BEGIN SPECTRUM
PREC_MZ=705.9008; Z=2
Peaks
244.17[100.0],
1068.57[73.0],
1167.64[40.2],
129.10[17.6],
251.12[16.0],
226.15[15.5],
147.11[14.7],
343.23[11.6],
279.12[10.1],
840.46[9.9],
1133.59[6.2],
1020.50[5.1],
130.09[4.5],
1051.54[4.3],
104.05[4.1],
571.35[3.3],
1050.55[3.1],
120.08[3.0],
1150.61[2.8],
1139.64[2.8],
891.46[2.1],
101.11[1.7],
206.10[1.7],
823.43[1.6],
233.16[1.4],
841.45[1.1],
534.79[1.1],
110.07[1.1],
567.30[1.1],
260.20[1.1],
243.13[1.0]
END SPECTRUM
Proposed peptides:
1) QVVRIEDIDVPK, good, 90%
Modified residues: none; Formula: C62H107N17O20; Theoretical neutral mass: 1409.7878 Da; Mass error: -0.6 ppm; Explained intensity: 85%; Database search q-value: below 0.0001; From protein: Putative NAD-dependent alcohol dehydrogenase (NVIE_018980, A0A060HSL0); Protein's organism: Nitrososphaera viennensis; Order taken from the database: Q1-D7, I8-D9
Fragment ions: {"immonium K": 101.11, "y1-H2O": 129.10, "y1-NH3": 130.09, "y1": 147.11, "y2-H2O": 226.15, "int(IE)": 243.13, "y2": 244.17, "y3": 343.23, "b9 2+": 534.79, "y5": 571.35, "b7-NH3": 823.43, "b7": 840.46, "b9-H2O": 1050.55, "b9-NH3": 1051.54, "b9": 1068.57, "a10": 1139.64, "b10-NH3": 1150.61, "b10": 1167.64}

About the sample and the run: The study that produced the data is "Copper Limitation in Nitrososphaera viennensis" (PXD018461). The sample comes from Nitrososphaera viennensis EN76. Conditions of this sample: strain: EN76; material: cells; treatment: copper limitation (TETA chelator); time: 13 days; extract: TRIzol protein extract. Cleaved with trypsin. The mass spectrometer was Q Exactive Plus. Fragments with a clear isotope pattern were recalculated as singly charged ions.